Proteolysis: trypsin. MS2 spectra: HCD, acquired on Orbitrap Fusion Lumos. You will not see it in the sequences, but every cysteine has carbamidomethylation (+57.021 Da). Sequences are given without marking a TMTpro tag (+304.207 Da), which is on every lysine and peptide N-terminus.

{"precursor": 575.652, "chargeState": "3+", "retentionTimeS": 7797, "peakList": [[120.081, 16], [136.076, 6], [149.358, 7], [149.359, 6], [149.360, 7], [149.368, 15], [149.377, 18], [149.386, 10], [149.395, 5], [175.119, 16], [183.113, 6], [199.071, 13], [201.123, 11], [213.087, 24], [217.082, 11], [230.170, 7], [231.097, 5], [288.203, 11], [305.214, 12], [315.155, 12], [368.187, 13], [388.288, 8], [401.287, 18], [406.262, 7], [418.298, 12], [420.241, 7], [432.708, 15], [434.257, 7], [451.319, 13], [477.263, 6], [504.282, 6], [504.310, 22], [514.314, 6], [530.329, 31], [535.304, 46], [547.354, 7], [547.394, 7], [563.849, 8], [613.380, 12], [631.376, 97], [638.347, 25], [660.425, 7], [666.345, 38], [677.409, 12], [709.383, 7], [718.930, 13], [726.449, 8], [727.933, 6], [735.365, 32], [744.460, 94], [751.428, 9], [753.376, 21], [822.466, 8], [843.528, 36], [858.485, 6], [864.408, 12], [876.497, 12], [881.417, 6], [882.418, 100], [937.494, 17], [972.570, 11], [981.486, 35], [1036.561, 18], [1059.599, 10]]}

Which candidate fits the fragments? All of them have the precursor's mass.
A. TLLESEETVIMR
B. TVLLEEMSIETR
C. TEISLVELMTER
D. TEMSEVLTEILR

TEMSEVLTEILR (D). b and y ion matches: 2 for A, 2 for B, 3 for C and 15 for D.

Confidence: secure, 99%
Fragment matches: 175.12 y1; 288.20 y2; 401.29 y3; 530.33 y4; 631.38 y5; 744.46 y6; 843.53 y7; 972.57 y8; 1059.60 y9; 406.26 b1; 535.30 b2; 666.35 b3; 753.38 b4; 882.42 b5; 981.49 b6; 726.45 y6-18; 735.37 b4-18; 864.41 b5-18; 638.35 a3; 199.07 internal-SE-18; 213.09 internal-TE-18; 217.08 internal-SE; 231.10 internal-TE; 305.21 intact tag